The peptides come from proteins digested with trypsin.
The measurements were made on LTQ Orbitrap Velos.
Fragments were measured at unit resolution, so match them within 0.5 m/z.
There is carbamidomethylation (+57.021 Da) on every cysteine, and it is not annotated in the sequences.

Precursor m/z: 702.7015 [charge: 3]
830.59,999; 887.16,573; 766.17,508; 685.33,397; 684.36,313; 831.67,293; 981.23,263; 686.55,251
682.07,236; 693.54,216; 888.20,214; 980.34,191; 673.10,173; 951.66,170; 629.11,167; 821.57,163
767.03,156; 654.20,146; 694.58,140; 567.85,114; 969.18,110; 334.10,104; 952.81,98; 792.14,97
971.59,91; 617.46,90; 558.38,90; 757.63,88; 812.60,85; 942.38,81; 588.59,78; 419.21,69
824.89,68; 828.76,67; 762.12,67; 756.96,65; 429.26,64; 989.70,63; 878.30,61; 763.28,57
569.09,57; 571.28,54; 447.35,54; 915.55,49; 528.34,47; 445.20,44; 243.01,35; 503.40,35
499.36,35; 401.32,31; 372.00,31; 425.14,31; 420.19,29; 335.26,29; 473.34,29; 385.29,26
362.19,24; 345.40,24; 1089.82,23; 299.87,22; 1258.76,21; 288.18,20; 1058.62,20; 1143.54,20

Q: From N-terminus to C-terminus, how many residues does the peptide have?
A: It contains 19 residues.

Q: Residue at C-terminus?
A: Lysine, i.e. K.

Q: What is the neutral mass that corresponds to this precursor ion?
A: 2105.083 Da, found by subtracting 1.00728 from the m/z and multiplying the difference by 3.

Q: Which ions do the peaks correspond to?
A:
| m/z | ion |
|---|---|
| 334.10 | b3 |
| 419.21 | a4 |
| 429.26 | b4-H2O |
| 447.35 | b4 |
| 558.38 | y5 |
| 567.85 | y10++ |
| 673.10 | y12++ |
| 684.36 | b13-H2O++ |
| 693.54 | b13++ |
| 756.96 | y14-H2O++ |
| 766.17 | y14++ |
| 821.57 | y15-H2O++ |
| 830.59 | y15++ |
| 887.16 | y16++ |
| 951.66 | y17++ |
| 980.34 | y18++ or b18++ |

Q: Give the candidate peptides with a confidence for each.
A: FGEIEEGPLGLDKYTGRPK - 99%